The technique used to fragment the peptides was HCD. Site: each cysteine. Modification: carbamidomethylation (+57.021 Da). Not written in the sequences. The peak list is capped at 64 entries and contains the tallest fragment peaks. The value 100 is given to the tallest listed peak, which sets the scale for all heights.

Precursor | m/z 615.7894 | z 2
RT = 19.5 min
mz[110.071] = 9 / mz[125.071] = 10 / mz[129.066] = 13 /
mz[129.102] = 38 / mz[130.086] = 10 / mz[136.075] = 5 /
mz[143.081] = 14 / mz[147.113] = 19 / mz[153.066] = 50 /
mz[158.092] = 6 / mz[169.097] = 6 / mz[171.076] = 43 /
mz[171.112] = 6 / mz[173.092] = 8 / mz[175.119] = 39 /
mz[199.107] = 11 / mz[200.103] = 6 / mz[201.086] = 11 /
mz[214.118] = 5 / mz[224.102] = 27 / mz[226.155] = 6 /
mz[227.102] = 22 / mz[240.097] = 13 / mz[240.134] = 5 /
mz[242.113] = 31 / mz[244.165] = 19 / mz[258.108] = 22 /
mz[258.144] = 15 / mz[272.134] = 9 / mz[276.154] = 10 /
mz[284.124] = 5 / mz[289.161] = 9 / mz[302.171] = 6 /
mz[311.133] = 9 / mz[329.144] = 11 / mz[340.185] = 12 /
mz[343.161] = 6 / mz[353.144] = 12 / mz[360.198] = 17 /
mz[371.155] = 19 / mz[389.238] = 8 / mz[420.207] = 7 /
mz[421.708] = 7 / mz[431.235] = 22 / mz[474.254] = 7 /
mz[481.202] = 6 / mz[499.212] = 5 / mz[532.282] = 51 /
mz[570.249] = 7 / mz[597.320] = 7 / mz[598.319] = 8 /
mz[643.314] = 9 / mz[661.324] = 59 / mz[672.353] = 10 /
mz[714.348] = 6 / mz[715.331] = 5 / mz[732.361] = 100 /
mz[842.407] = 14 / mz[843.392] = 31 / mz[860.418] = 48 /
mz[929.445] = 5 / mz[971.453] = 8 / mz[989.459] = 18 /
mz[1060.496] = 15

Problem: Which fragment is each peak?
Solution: 175.12 y1; 289.16 y2; 360.20 y3; 431.24 y4; 532.28 y5; 661.32 y6; 732.36 y7; 860.42 y8; 989.46 y9; 1060.50 y10; 171.08 b2; 242.11 b3; 371.16 b4; 499.21 b5; 570.25 b6; 158.09 y1-NH3; 272.13 y2-NH3; 643.31 y6-H2O; 714.35 y7-H2O; 715.33 y7-NH3; 842.41 y8-H2O; 843.39 y8-NH3; 421.71 y8-H2O²⁺; 971.45 y9-H2O; 153.07 b2-H2O; 224.10 b3-H2O; 353.14 b4-H2O; 481.20 b5-H2O; 143.08 a2; 214.12 a3; 343.16 a4; 129.07 internal GA; 173.09 internal TA; 200.10 internal QA; 201.09 internal AE; 240.10 internal EQ-H2O; 258.11 internal EQ; 311.13 internal AEQ-H2O; 329.14 internal AEQ

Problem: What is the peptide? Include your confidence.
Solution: (ac)-AGAEQAETAANR
Confidence: very high, 99%

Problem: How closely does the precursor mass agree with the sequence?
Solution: theoretical_mz=615.7891; error=+0.5 ppm.